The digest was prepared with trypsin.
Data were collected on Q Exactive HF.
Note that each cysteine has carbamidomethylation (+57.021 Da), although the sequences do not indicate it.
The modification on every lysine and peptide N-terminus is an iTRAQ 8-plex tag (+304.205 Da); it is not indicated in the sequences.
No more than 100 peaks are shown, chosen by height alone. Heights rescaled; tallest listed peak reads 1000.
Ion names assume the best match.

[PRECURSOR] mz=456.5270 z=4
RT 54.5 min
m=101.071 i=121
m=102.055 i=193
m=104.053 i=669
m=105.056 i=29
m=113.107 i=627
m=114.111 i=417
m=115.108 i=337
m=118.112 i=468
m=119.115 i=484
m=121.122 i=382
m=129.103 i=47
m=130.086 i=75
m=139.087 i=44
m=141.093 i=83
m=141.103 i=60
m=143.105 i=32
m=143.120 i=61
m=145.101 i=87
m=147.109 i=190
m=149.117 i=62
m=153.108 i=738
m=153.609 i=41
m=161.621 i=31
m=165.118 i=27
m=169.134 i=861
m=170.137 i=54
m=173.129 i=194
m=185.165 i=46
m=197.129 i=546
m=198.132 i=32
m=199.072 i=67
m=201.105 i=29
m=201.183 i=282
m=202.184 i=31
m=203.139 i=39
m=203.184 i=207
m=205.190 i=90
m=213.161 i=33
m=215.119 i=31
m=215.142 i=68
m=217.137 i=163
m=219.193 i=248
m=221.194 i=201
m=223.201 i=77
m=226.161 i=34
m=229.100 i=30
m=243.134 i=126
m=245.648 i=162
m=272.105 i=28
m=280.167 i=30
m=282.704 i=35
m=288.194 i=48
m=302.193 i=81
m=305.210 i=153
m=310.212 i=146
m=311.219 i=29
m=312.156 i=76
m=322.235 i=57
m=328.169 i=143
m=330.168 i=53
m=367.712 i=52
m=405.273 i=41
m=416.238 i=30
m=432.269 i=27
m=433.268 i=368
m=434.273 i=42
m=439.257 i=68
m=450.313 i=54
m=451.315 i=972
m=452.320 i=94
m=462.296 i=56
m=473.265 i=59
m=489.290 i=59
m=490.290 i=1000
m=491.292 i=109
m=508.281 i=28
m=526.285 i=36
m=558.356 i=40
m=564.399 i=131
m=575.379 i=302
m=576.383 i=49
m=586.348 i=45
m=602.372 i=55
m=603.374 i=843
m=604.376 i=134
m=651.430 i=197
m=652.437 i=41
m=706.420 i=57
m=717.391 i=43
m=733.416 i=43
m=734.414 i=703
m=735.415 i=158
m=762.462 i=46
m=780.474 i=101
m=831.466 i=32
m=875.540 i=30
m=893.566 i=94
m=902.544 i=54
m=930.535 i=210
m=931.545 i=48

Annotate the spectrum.
101.071 [Imm-Q] | 102.055 [Imm-E] | 104.053 [Imm-M] | 105.056 [Imm-M 13C] | 113.107 [tag reporter] | 114.111 [tag reporter] | 115.108 [tag reporter] | 118.112 [tag reporter] | 119.115 [tag reporter] | 121.122 [tag reporter] | 169.134 [int(PV-CO)] | 170.137 [int(PV-CO) 13C] | 185.165 [int(VL-CO)] | 197.129 [int(PV)] | 198.132 [int(PV) 13C] | 201.105 [int(MP-CO)] | 213.161 [int(VL)] | 226.161 [y1++] | 229.100 [int(MP)] | 243.134 [int(LE)] | 282.704 [y2++] | 305.210 [whole tag] | 310.212 [int(PVL)] | 311.219 [int(PVL) 13C] | 328.169 [int(MPV)] | 405.273 [a1] | 433.268 [b1] | 434.273 [b1 13C] | 451.315 [y1] | 452.320 [y1 13C] | 462.296 [a2] | 473.265 [b2-NH3] | 490.290 [b2] | 491.292 [b2 13C] | 526.285 [int(PVLES)] | 564.399 [y2] | 575.379 [a3] | 576.383 [a3 13C] | 586.348 [b3-NH3] | 603.374 [b3] | 604.376 [b3 13C] | 651.430 [y3] | 652.437 [y3 13C] | 706.420 [a4] | 717.391 [b4-NH3] | 734.414 [b4] | 735.415 [b4 13C] | 762.462 [y4-H2O] | 780.474 [y4] | 831.466 [b5] | 875.540 [y5-H2O] | 902.544 [a6] | 930.535 [b6] | 931.545 [b6 13C]

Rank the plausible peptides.
QGLMPVLESLK
Est. probability: 99%
Other contenders: none found